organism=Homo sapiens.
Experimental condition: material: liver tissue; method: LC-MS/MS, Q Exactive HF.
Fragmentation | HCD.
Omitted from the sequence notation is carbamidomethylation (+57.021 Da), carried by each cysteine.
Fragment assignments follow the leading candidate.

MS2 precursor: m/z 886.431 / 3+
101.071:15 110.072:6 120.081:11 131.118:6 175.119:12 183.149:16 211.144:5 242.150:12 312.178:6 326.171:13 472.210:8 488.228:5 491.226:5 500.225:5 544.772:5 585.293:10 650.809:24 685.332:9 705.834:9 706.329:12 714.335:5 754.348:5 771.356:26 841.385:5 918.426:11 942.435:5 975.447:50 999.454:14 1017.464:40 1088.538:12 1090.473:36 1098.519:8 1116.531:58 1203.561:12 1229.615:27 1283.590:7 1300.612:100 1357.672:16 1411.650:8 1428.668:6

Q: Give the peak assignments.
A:
- y1, 175.119
- y2, 312.178
- y3, 472.210
- y4, 585.293
- y5, 714.335
- y6, 771.356
- y7, 918.426
- y8, 975.447
- y8 2+, 488.228
- y9, 1090.473
- y10, 1203.561
- y11, 1300.612
- y11 2+, 650.809
- y12, 1428.668
- b6, 685.332
- b10, 1017.464
- b11, 1116.531
- b12, 1229.615
- b13, 1357.672
- y11-NH3, 1283.590
- y12-NH3, 1411.650
- y12-H2O 2+, 705.834
- y12-NH3 2+, 706.329
- b7-H2O, 754.348
- b8-H2O, 841.385
- b9-H2O, 942.435
- b10-H2O, 999.454
- b11-H2O, 1098.519
- a11, 1088.538
- int PL-CO, 183.149
- int PL, 211.144
- int LQ, 242.150
- int PLD, 326.171
- immonium Q, 101.071
- immonium H, 110.072
- immonium F, 120.081

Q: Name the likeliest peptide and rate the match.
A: FLTHGESSTGVLQPLDGFGELCHR [99%]

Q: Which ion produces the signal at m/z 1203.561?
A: The ion y10 accounts for m/z 1203.561: the last 10 residues (LDGFGELCHR), charge 1+.

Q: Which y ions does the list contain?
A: y1, y2, y3, y4, y5, y6, y7, y8, y9, y10, y11 and y12.